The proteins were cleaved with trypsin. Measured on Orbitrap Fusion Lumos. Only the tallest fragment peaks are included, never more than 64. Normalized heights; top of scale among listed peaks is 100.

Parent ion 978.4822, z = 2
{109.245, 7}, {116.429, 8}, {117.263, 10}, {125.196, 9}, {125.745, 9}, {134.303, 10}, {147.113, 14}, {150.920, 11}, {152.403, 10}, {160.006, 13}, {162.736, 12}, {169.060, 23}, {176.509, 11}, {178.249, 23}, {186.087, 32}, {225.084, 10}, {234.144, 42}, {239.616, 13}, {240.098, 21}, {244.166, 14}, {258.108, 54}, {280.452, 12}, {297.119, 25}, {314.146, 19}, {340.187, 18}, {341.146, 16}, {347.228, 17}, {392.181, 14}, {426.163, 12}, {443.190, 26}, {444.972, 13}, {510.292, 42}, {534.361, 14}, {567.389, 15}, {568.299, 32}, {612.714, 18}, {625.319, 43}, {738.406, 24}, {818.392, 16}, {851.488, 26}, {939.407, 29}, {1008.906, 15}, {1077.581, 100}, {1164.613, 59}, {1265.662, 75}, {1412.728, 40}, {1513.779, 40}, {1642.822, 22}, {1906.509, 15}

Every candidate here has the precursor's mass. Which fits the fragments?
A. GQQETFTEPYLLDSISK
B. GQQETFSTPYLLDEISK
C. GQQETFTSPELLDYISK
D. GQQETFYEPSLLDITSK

C, which is GQQETFTSPELLDYISK. Matched b and y ions by option: 11 for A, 11 for B, 16 for C and 9 for D.

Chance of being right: 99%
Peak assignments:
ion	m/z
y1	147.113
b2-NH3	169.060
b2	186.087
y2	234.144
QE-H2O internal	240.098
QE internal	258.108
b3-NH3	297.119
b3	314.146
PEL internal	340.187
y3	347.228
LDY internal	392.181
b4-NH3	426.163
b4	443.190
y4	510.292
PELLD internal	568.299
y5	625.319
y6	738.406
y7	851.488
y9	1077.581
y10	1164.613
y11	1265.662
y12	1412.728
y13	1513.779
y14	1642.822